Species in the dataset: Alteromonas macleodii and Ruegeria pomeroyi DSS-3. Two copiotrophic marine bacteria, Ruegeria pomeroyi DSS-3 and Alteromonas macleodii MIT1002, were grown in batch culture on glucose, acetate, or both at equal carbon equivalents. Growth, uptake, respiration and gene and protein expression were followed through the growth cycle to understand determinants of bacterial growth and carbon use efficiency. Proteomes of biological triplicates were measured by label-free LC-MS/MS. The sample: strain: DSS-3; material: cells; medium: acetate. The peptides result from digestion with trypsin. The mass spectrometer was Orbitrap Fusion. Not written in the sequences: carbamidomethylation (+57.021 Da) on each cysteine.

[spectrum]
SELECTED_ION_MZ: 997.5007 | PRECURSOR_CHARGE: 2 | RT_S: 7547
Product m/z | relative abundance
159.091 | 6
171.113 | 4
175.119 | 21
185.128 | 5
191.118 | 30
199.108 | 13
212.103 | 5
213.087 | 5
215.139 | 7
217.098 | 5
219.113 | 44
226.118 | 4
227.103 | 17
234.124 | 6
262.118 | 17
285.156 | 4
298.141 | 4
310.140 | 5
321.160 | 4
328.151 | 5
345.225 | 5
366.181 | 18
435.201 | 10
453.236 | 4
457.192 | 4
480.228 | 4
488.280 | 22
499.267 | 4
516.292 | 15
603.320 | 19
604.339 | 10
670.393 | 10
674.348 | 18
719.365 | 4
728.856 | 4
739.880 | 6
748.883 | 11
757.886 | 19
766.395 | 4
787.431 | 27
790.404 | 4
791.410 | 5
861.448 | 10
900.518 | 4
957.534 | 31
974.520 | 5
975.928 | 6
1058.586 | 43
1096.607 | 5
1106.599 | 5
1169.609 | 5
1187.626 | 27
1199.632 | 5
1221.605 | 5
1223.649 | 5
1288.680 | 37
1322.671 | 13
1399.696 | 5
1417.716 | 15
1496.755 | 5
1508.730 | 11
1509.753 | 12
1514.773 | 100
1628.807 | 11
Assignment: AFFNPETETGILADELAR (high)
Monoisotopic mass: 1992.9793 Da
Mass error: +3.8 ppm
Intensity explained: 72%
Bond coverage: 13 of 17
Protein match: ABC-three component systems C-terminal domain-containing protein (SPO1234, Q5LU24)
Location: 79-96
Fragment ions:
171.113,internal GI
175.119,y1
185.128,internal LA
191.118,a2
199.108,internal PE-CO
212.103,internal NP
219.113,b2
227.103,internal PE
234.124,internal FN-CO
262.118,internal FN
310.140,internal PET-H2O
328.151,internal PET
366.181,b3
457.192,internal PETE
480.228,b4
488.280,y4
674.348,y6
748.883,y14-H2O^2+
757.886,y14^2+
787.431,y7
900.518,y8
957.534,y9
1058.586,y10
1169.609,y11-H2O
1187.626,y11
1288.680,y12
1399.696,y13-H2O
1417.716,y13
1496.755,y14-H2O
1514.773,y14
1628.807,y15